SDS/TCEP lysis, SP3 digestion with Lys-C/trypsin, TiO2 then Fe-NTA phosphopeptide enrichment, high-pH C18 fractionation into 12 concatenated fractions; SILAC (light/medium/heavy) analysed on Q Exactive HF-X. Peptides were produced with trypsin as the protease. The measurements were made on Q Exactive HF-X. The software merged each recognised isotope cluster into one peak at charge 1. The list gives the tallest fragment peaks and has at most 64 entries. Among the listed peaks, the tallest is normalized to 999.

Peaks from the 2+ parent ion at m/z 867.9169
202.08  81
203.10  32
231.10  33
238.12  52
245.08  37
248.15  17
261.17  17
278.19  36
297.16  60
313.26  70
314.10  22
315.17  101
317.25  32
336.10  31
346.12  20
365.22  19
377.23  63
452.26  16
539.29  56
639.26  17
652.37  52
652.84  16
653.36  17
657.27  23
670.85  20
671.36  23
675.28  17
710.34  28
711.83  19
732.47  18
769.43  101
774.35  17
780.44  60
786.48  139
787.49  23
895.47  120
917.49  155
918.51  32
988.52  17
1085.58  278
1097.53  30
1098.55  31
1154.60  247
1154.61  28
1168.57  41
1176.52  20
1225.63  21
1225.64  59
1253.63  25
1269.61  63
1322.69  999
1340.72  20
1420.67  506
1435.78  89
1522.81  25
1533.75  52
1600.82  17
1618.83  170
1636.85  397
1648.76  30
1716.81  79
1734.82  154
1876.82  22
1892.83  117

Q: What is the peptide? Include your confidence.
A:
- NSLPAS(+79.97)PAHQLSSSPR(+6.02) - almost certain, 99%

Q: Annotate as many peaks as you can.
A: [(278.19, "y2"), (365.22, "y3"), (452.26, "y4"), (539.29, "y5"), (652.37, "y6"), (780.44, "y7"), (917.49, "y8"), (988.52, "y9"), (1085.58, "y10"), (1420.67, "y13"), (1533.75, "y14"), (202.08, "b2"), (315.17, "b3"), (261.17, "y2-NH3"), (1154.60, "y11-H3PO4"), (1225.64, "y12-H3PO4"), (1322.69, "y13-H3PO4"), (1435.78, "y14-H3PO4"), (1522.81, "y15-H3PO4"), (297.16, "b3-H2O"), (1734.82, "parent"), (336.10, "PAS(+79.97) internal")]

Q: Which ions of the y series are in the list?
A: y2, y3, y4, y5, y6, y7, y8, y9, y10, y13 and y14.

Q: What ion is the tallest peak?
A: Peak m/z 1322.69 -> y13-H3PO4: the last 13 residues (PASPAHQLSSSPR), charge 1+ after loss of phosphoric acid.